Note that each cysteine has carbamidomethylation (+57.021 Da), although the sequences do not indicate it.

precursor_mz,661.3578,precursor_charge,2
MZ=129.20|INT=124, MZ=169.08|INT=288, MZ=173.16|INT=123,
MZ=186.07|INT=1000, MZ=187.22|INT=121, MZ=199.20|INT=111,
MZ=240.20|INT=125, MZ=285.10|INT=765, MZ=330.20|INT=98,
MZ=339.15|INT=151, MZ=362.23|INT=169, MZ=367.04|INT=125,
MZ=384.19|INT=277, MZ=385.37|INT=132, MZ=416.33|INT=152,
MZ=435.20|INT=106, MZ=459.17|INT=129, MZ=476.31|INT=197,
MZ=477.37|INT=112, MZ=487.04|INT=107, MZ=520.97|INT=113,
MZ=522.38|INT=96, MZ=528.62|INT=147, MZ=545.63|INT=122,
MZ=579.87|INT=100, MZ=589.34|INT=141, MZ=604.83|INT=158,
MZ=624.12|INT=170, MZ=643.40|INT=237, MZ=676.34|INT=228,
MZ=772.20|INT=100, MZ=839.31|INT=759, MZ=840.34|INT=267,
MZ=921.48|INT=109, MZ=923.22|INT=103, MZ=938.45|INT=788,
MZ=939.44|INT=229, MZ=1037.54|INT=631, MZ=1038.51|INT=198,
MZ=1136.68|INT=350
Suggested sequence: GQVVVYSINSQK
Assignment confidence: 0.99
Molecular formula: C58H96N16O19
Theoretical neutral mass: 1320.7038 Da
Mass error: -2.1 ppm
Explained intensity: 71%
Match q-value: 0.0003
Neutral mass: 1320.701 Da
Order taken from the database: G1-Q2, S10-K12
Fragment matches: b2 (186.07) | y8 (938.45) | b3 (285.10) | y7 (839.31) | y9 (1037.54) | y10 (1136.68) | b2-NH3 (169.08) | b4 (384.19) | y7 isotope (840.34) | y8 isotope (939.44) | y6 (676.34) | y9 isotope (1038.51) | y4 (476.31) | y3 (362.23) | y6²⁺ (339.15) | y5 (589.34) | y4-NH3 (459.17) | y8-NH3 (921.48)

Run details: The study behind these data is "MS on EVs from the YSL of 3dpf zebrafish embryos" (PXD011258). The sample was obtained from Danio rerio. Sample conditions: material: extracellular vesicles. Peptides were generated by digestion with trypsin. The measurements used LTQ Orbitrap as the mass spectrometer and HCD for fragmentation. The fragment scans are low resolution (about ±0.5 m/z).